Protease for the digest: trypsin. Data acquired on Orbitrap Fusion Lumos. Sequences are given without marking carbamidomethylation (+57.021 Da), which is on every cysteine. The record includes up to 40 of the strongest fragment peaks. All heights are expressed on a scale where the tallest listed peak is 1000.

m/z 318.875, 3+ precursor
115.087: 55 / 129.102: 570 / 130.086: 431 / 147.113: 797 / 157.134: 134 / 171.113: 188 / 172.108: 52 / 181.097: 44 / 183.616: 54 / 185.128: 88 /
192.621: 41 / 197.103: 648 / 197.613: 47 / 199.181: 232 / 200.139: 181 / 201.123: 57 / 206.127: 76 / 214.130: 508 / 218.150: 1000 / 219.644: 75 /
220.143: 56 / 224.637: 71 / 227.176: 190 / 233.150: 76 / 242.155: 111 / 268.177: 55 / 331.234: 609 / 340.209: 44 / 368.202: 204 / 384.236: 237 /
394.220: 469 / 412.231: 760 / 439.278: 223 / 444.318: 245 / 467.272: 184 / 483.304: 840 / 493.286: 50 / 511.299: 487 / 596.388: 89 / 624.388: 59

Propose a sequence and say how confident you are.
GRPTVILAK 0.99

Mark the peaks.
- y1, 147.113
- y2, 218.150
- y3, 331.234
- y4, 444.318
- b2, 214.130
- b4, 412.231
- b5, 511.299
- b6, 624.388
- y1-H2O, 129.102
- y1-NH3, 130.086
- y2-H2O, 200.139
- y2-NH3, 201.123
- b2-NH3, 197.103
- b4-H2O, 394.220
- b4-H2O++, 197.613
- b5-H2O, 493.286
- a4, 384.236
- a5, 483.304
- a6, 596.388
- internal LA-CO, 157.134
- internal LA, 185.128
- internal IL-CO, 199.181
- internal IL, 227.176

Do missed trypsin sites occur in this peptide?
None.

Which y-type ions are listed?
y1, y2, y3 and y4.